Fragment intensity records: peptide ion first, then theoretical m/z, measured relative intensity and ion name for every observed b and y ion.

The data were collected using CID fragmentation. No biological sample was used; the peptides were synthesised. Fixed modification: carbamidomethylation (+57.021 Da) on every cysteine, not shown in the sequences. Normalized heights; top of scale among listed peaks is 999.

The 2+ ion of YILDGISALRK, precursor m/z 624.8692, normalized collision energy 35
277.1547 350 b2
287.6872 10 y5(2+)
303.2139 50 y2
372.7400 140 y7(2+)
390.2387 60 b3
416.2980 60 y3
430.2534 70 y8(2+)
487.3351 999 y4
505.2657 260 b4
543.3375 120 y10(2+)
551.8164 20 b10(2+)
562.2871 90 b5
574.3671 589 y5
675.3712 60 b6
687.4512 120 y6
744.4727 909 y7
762.4033 10 b7
833.4404 20 b8
859.4996 480 y8
946.5244 10 b9
972.5837 749 y9
1102.6255 90 b10

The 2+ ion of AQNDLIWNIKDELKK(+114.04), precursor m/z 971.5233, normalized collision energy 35
314.1459 10 b3
389.2507 150 y2
429.1729 90 b4
494.2953 10 y7(2+)
502.3347 130 y3
542.2569 100 b5
551.3168 10 y8(2+)
598.8248 40 b10(2+)
631.3774 160 y4
644.3564 50 y9(2+)
655.3409 160 b6
656.3383 30 b11(2+)
700.8984 50 y10(2+)
720.8595 10 b12(2+)
746.4043 220 y5
757.4405 150 y11(2+)
777.4016 50 b13(2+)
814.9540 90 y12(2+)
841.4203 230 b7
871.9754 270 y13(2+)
874.4993 410 y6
936.0047 80 y14(2+)
955.4632 80 b8
987.5833 130 y7
1068.5472 170 b9
1101.6262 450 y8
1196.6422 40 b10
1287.7056 999 y9
1311.6692 270 b11
1400.7897 250 y10
1440.7118 210 b12
1513.8737 100 y11
1553.7958 250 b13
1628.9006 20 y12
1681.8907 240 b14
1742.9436 30 y13

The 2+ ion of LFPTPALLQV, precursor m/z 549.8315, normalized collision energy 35
246.1448 220 y2
261.1598 140 b2
358.2125 30 b3
359.2289 869 y3
459.2602 539 b4
472.3130 460 y4
556.3130 20 b5
627.3501 120 b6
640.4028 759 y6
740.4341 999 b7
741.4505 270 y7
838.5033 400 y8
853.5182 519 b8
981.5768 150 b9

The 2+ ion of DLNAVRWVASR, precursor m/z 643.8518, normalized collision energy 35
333.1881 20 y3
343.1612 20 b3
414.1983 40 b4
432.2565 30 y4
472.7749 20 y8(2+)
513.2667 10 b5
529.7963 30 y9(2+)
586.3384 999 y10(2+)
618.3358 90 y5
669.3679 30 b6
855.4471 10 b7
954.5156 50 b8
1025.5527 40 b9
1112.5847 40 b10

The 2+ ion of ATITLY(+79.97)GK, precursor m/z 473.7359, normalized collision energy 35
173.0921 120 b2
204.1343 40 y2
286.1761 30 b3
387.2238 529 b4
438.2173 50 y7(2+)
447.1639 440 y3
500.3079 80 b5
560.2480 400 y4
661.2957 999 y5
743.3375 50 b6
774.3798 529 y6

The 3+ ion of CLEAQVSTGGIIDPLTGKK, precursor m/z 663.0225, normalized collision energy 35
274.1220 70 b2
322.2105 120 y6(2+)
403.1646 80 b3
433.2769 20 y4
436.2660 20 y8(2+)
474.2017 30 b4
492.8080 10 y9(2+)
521.3188 20 y10(2+)
546.3610 20 y5
549.8295 30 y11(2+)
600.3533 50 y12(2+)
602.2603 30 b5
643.4138 220 y6
693.4036 100 y14(2+)
701.3287 30 b6
757.4329 140 y15(2+)
758.4407 70 y7
792.9514 340 y16(2+)
857.4727 999 y17(2+)
871.5247 130 y8
914.0148 20 y18(2+)
946.4299 10 b9
984.6088 10 y9
1003.4513 30 b10
1041.6302 10 y10
1098.6517 20 y11
1116.5354 10 b11
1344.6464 20 b13

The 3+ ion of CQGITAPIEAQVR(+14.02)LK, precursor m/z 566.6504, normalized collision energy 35
289.0965 80 b2
329.2239 30 y5(2+)
346.1180 40 b3
429.2638 10 y7(2+)
430.3136 10 y3
459.2020 50 b4
529.3820 40 y4
534.3322 90 y9(2+)
560.2497 20 b5
620.3746 559 y11(2+)
631.2868 30 b6
657.4406 20 y5
676.9166 100 y12(2+)
705.4274 999 y13(2+)
728.3396 60 b7
769.4567 20 y14(2+)
857.5203 20 y7

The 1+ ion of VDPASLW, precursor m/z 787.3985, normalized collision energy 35
383.1925 20 b4
405.2133 10 y3
470.2245 80 b5
573.3031 659 y5
583.3086 999 b6

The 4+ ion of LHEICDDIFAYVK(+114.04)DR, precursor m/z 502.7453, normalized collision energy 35
175.1190 40 y1
247.1421 40 b4(2+)
251.1503 60 b2
266.6455 50 y3(2+)
289.1557 10 y6(3+)
290.1459 130 y2
316.1797 100 y4(2+)
327.1574 210 b5(2+)
338.1785 130 y7(3+)
375.8732 140 y8(3+)
380.1928 80 b3
384.6709 210 b6(2+)
397.7114 350 y5(2+)
414.2155 40 y9(3+)
433.2299 380 y6(2+)
442.1844 350 b7(2+)
452.5579 60 y10(3+)
493.2769 350 b4
506.7642 50 y7(2+)
532.2838 460 y3
543.5961 20 y12(3+)
563.3062 659 y8(2+)
572.2606 80 b9(2+)
573.6118 40 b13(3+)
586.6103 10 y13(3+)
607.7792 110 b10(2+)
611.9540 10 b14(3+)
620.8196 460 y9(2+)
631.3522 300 y4
632.2966 150 y14(3+)
653.3076 120 b5
678.3331 999 y10(2+)
689.3108 80 b11(2+)
738.8450 30 b12(2+)
758.3484 30 y11(2+)
768.3345 40 b6
794.4155 190 y5
865.4526 100 y6
883.3615 270 b7
996.4455 40 b8
1012.5211 20 y7

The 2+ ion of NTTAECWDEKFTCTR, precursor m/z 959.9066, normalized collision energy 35
276.1666 30 y2
436.1973 164 y3
471.2291 30 y7(2+)
517.2253 75 b5
528.7426 15 y8(2+)
537.2449 492 y4
618.2535 30 b10(2+)
677.2559 30 b6
684.3134 745 y5
691.7877 15 b11(2+)
701.7975 268 y10(2+)
742.3115 15 b12(2+)
766.3188 179 y11(2+)
801.8374 492 y12(2+)
812.4083 581 y6
852.3613 895 y13(2+)
863.3352 60 b7
872.8507 30 b14(2+)
902.8851 239 y14(2+)
941.4509 999 y7
978.3622 134 b8
1056.4779 567 y8
1107.4048 89 b9
1235.4998 75 b10
1242.5571 462 y9
1382.5681 224 b11
1402.5879 567 y10
1483.6158 75 b12
1531.6304 253 y11
1602.6675 149 y12
1643.6465 15 b13
1703.7152 45 y13
1744.6941 30 b14

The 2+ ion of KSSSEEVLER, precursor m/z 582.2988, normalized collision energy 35
175.1190 40 y1
216.1343 30 b2
304.1616 40 y2
417.2456 100 y3
495.2429 20 b9(2+)
516.3140 170 y4
519.2409 40 b5
645.3566 210 y5
648.2835 40 b6
747.3519 60 b7
774.3992 120 y6
860.4360 40 b8
861.4312 210 y7
948.4633 490 y8
989.4786 100 b9
1035.4952 999 y9

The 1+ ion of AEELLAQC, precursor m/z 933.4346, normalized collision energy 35
307.1071 130 y2
330.1296 50 b3
378.1442 200 y3
443.2137 140 b4
491.2282 180 y4
556.2977 539 b5
604.3123 120 y5
627.3348 919 b6
733.3549 120 y6
755.3934 999 b7

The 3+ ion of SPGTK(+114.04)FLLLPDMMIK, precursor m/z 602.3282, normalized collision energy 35
261.6425 20 y4(2+)
343.1612 20 b4
367.6824 290 y6(2+)
423.2294 50 b7(2+)
424.2245 110 y7(2+)
479.7715 290 b8(2+)
480.7665 60 y8(2+)
522.2778 280 y4
536.3135 719 b9(2+)
537.3085 509 y9(2+)
584.8398 260 b10(2+)
585.2991 60 b5
637.3048 20 y5
642.3533 10 b11(2+)
707.8736 10 b12(2+)
732.3675 70 b6
734.3575 999 y6
773.3939 40 b13(2+)
782.4355 30 y12(2+)
810.9462 20 y13(2+)
829.9359 20 b14(2+)
845.4516 70 b7
847.4416 170 y7
958.5356 120 b8
960.5257 80 y8
1071.6198 70 b9
1073.6097 20 y9

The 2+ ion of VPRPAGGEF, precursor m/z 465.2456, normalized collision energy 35
166.0863 350 y1
197.1284 40 b2
261.1634 10 b5(2+)
295.1288 30 y2
318.1848 40 b7(2+)
352.1503 20 y3
353.2296 230 b3
382.7061 519 b8(2+)
409.1718 30 y4
415.7114 999 y8(2+)
450.2823 20 b4
521.3195 100 b5
577.2617 240 y6
578.3409 140 b6
635.3624 190 b7
733.3628 130 y7
764.4050 789 b8
830.4155 130 y8